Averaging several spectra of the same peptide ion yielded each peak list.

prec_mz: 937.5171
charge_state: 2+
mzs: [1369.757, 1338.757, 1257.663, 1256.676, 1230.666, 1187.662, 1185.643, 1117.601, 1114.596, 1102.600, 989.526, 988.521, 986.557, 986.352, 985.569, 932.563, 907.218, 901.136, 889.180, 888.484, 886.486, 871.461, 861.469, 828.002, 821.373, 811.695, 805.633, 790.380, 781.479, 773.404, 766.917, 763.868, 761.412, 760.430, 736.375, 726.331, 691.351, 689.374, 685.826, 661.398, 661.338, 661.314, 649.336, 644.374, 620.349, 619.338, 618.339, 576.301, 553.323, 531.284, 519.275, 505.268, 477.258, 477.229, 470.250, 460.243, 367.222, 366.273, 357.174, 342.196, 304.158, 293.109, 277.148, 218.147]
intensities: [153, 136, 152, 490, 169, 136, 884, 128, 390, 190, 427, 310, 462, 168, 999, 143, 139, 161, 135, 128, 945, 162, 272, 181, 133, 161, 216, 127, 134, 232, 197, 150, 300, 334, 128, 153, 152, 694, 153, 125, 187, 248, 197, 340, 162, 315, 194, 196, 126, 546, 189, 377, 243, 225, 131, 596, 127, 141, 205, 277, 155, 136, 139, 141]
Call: VLEYLAAEVLELAGNAAK 99%
Mods: none; Intensity explained: 60%; Cleavages seen: 12 of 17; Residues whose order the peaks leave open: V1-E3, G14-A16, A17-K18
Peak labels:
218.147	y2
277.148	internal YL
293.109	internal EY
342.196	b3
460.243	y5
477.229	internal EYLA
505.268	b4
519.275	internal LEYL
531.284	y6
618.339	b5
620.349	y13-NH3++
644.374	y7
689.374	b6
760.430	b7
766.917	y15++
773.404	y8
871.461	b8-H2O
886.486	y9
985.569	y10
986.557	y10 isotope
988.521	b9
1114.596	y11
1185.643	y12
1230.666	b11
1256.676	y13
1257.663	y13 isotope
1369.757	y14

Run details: This one is from Zea mays. Fragmentation: CID.